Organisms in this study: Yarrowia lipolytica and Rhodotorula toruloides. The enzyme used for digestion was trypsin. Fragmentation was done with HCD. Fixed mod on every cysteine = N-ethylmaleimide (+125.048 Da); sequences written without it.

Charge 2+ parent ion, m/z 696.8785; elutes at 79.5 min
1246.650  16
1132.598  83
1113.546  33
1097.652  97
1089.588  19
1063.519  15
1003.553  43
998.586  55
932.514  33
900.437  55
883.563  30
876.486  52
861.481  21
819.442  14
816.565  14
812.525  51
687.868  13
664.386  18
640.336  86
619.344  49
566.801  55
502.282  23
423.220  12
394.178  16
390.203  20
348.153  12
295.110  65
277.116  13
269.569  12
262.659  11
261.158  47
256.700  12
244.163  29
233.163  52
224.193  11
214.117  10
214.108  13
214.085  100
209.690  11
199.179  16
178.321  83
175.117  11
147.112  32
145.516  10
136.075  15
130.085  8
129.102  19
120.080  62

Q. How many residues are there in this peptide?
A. The peptide has 12 residues.

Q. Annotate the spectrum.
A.
- 147.112: y1
- 423.220: y3
- 619.344: y5
- 861.481: y7
- 932.514: y8
- 1003.553: y9
- 502.282: y9++
- 1132.598: y10
- 566.801: y10++
- 640.336: y11++
- 261.158: b2
- 390.203: b3
- 1246.650: b11
- 129.102: y1-H2O
- 130.085: y1-NH3
- 233.163: a2
- 687.868: prec-H2O++
- 277.116: internal-FE
- 348.153: internal-FEA
- 120.080: immonium F

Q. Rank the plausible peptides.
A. IFEAANKPVFEK
How sure: 99%
Other candidates: none in contention

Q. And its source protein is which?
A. Ketol-acid reductoisomerase, mitochondrial (Rt10032_c06g2685, A0A511KE64, Rhodotorula toruloides), residues 326 to 337; the same sequence is also encoded elsewhere (other genes: 2).